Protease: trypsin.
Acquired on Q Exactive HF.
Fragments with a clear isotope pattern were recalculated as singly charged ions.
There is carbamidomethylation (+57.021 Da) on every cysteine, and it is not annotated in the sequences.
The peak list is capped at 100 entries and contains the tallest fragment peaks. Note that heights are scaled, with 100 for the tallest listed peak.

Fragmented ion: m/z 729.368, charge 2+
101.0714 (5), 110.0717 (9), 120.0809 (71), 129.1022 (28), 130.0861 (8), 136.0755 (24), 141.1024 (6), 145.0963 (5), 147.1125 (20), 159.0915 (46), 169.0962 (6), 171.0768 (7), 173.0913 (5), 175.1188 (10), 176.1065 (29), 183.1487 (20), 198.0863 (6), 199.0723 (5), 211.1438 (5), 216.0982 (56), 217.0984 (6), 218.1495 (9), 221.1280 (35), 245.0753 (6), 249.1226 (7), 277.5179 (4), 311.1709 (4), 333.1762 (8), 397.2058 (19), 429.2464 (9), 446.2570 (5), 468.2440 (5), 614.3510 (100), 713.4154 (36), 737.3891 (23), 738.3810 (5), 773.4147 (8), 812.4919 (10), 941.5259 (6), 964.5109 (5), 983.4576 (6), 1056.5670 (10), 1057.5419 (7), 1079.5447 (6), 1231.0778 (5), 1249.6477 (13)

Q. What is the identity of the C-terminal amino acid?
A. K, lysine.

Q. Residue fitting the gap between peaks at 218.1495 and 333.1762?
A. That is a gap of 115.0267, so it matches aspartate (D) (residue mass 115.0269).

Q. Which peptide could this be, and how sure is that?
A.
#1 TNWDEVVPALDAK, probability 0.99

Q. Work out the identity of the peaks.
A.
129.1022 → y_1-H2O
130.0861 → y_1-NH3
141.1024 → internal-PA-CO
147.1125 → y_1
159.0915 → immonium W
169.0962 → internal-PA
198.0863 → b_2-H2O
199.0723 → b_2-NH3
216.0982 → b_2
218.1495 → y_2
245.0753 → internal-DE
333.1762 → y_3
397.2058 → internal-PALD
446.2570 → y_4
468.2440 → internal-PALDA
614.3510 → y_6
713.4154 → y_7
812.4919 → y_8
941.5259 → y_9
1056.5670 → y_10

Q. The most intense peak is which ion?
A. m/z 614.3510 = y_6; the last 6 residues (PALDAK), charge 1+.

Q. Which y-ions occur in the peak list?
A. y1, y2, y3, y4, y6, y7, y8, y9 and y10.